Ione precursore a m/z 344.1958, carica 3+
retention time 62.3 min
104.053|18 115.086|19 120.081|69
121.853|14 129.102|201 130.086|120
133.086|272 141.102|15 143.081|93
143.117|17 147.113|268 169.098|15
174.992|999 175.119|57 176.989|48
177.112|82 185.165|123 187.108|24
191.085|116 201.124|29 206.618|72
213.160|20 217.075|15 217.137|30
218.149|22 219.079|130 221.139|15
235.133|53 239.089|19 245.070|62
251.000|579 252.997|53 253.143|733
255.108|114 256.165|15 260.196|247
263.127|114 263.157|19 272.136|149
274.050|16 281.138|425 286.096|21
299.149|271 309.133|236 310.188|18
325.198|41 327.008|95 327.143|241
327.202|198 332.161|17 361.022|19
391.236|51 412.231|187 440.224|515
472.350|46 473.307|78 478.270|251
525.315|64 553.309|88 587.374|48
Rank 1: DRPALSMIK (99%)
Mods: none
Formula: C44H79N13O13S
Calculated monoisotopic mass: 1029.5641 Da
Intensity explained: 29%
Bonds covered: 6 of 8
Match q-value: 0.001
Measured neutral mass: 1029.566 Da
Ion assignments:
104.053: imm(M)
129.102: y1-H2O+
130.086: y1-NH3+
147.113: y1+
255.108: b2-NH3+
260.196: y2+
272.136: b2+
325.198: int. RPA
332.161: int. LSM
391.236: y3+
412.231: a4+
440.224: b4+
478.270: y4+
525.315: a5+
553.309: b5+

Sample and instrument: Protein cleavage by trypsin. Which instrument and fragmentation? Q Exactive HF and HCD.